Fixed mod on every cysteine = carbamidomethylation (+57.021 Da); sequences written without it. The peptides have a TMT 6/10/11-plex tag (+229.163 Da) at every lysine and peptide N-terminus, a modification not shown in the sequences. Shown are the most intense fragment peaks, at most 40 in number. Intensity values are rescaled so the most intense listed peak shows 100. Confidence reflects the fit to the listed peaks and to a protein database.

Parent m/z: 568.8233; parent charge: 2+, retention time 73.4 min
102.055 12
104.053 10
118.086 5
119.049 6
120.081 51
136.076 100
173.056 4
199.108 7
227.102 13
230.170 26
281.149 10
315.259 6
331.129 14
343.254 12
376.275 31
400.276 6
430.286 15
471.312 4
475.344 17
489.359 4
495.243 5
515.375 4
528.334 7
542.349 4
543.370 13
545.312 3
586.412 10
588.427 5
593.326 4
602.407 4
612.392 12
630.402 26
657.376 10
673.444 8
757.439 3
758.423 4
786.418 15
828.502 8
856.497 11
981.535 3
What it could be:
- ISLSPEYV (0.99)
Monoisotopic mass: 1135.6328 Da
Error: -0.6 ppm
From protein: Collagen alpha-3(VI) chain (COL6A3, P12111)
Position in protein: 1381-1388
Precursor neutral mass: 1135.632 Da
Termini: one end was not made by the enzyme
Labelled peaks:
y1 +V	118.086
y2 +Y	281.149
b1 +I	343.254
b2 +S	430.286
b3 +L	543.370
b4 +S	630.402
b6 +PE	856.497
b4-H2O	612.392
a1	315.259
a3	515.375
a4	602.407
a6	828.502
internal PE-CO	199.108
internal PE	227.102
imm E	102.055
imm Y	136.076
cleaved tag	230.170

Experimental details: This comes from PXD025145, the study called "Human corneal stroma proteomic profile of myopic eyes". Source organism: Homo sapiens. Cross-sectional case-control study comparing the corneal stroma proteome of eyes with low versus high myopia, using lenticules removed during small incision lenticule extraction surgery. Nine eyes per group were pooled into three mixtures per group, labelled with TMT and analysed together in one multiplex split into fractions; key proteins were validated by PRM. Sample details: run type: fraction series; material: corneal stroma tissue (surgical lenticule); clinical group: myopia; tmt channels: low myopia (3 pools) and high myopia (3 pools); fraction: fraction 5. Protein digestion was performed with trypsin. The measurements used Q Exactive as the mass spectrometer and HCD for fragmentation.